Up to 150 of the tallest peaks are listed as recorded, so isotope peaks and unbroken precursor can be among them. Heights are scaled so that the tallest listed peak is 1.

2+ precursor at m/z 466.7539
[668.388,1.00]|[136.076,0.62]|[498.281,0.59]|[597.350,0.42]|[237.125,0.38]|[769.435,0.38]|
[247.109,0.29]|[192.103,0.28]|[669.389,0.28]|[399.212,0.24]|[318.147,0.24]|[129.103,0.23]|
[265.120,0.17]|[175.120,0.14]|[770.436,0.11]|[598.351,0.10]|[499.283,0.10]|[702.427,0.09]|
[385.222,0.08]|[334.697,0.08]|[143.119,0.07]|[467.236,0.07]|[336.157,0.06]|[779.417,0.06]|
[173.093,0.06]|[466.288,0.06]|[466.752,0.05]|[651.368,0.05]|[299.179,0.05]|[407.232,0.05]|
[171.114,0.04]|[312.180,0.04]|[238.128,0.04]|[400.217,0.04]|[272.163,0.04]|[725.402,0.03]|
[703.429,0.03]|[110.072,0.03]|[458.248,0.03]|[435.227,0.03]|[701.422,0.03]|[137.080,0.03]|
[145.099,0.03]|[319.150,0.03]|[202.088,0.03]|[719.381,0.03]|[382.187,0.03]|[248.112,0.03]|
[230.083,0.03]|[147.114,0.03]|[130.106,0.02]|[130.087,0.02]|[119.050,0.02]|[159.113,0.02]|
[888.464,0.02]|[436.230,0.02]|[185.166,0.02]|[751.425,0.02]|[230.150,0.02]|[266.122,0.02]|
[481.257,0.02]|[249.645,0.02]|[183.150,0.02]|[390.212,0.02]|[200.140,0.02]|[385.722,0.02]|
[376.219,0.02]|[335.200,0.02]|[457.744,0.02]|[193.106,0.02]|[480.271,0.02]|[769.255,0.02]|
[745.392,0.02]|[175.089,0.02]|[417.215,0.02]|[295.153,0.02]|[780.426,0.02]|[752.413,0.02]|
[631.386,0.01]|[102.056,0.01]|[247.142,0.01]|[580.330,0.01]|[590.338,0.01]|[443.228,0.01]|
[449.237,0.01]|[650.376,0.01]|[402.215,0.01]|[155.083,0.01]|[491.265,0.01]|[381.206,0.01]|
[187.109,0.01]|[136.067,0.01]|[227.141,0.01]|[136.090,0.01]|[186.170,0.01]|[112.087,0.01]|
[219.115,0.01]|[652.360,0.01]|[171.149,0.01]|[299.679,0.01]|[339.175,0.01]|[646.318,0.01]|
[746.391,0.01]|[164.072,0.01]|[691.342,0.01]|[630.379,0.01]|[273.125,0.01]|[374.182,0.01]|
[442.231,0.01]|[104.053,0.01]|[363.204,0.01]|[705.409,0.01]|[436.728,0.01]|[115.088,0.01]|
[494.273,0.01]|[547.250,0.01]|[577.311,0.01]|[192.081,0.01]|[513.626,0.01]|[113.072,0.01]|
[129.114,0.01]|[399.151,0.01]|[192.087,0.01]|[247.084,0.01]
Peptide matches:
#1 YTAVVSHR (prob. 0.99)
PTMs: none | Molecular formula: C41H65N13O12 | Theoretical neutral mass: 931.4876 Da | Precursor error: +6.1 ppm | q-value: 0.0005 | Protein: Enolase (eno, A0A8S0W6A8) | Residues: 359-366 | Cleavage: one end was not made by the enzyme | Stretches of unproven order: none
Annotation: 175.120 y1 +R, 312.180 y2 +H, 399.212 y3 +S, 498.281 y4 +V, 249.645 y4 2+, 597.350 y5 +V, 299.179 y5 2+, 668.388 y6 +A, 334.697 y6 2+, 769.435 y7 +T, 385.222 y7 2+, 265.120 b2 +YT, 336.157 b3 +A, 435.227 b4 +V, 295.153 y2-NH3, 382.187 y3-NH3, 480.271 y4-H2O, 481.257 y4-NH3, 650.376 y6-H2O, 751.425 y7-H2O, 752.413 y7-NH3, 376.219 y7-H2O 2+, 247.109 b2-H2O, 318.147 b3-H2O, 417.215 b4-H2O, 237.125 a2, 407.232 a4, 457.744 parent-H2O 2+, 466.752 parent 2+, 143.119 internal AV-CO, 145.099 internal TA-CO, 155.083 internal TA-H2O, 159.113 internal VS-CO, 171.114 internal AV, 173.093 internal TA, 187.109 internal VS, 272.163 internal TAV, 110.072 imm H, 112.087 imm R-NH3, 129.114 imm R, 136.076 imm Y, 137.080 imm Y 13C, 238.128 a2 13C, 248.112 b2-H2O 13C, 266.122 b2 13C, 299.679 y5 2+ 13C, 319.150 b3-H2O 13C, 335.200 y6 2+ 13C, 385.722 y7 2+ 13C, 400.217 y3 13C, 499.283 y4 13C, 598.351 y5 13C, 669.389 y6 13C, 770.436 y7 13C

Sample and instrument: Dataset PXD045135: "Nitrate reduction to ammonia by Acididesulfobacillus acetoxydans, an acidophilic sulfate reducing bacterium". In terms of species, the sample is from Acididesulfobacillus acetoxydans. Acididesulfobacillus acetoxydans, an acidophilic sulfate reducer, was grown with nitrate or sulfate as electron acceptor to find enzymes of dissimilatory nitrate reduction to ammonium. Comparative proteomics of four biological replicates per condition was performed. The sample: strain: DSM 29876; material: cells; medium: anoxic basal medium with glycerol and yeast extract; time: mid-exponential phase; treatment: sulfate as electron acceptor (20 mM sulfate). The protein sample was treated with trypsin for digestion. Spectra were acquired by HCD fragmentation; the instrument was Orbitrap Exploris 480.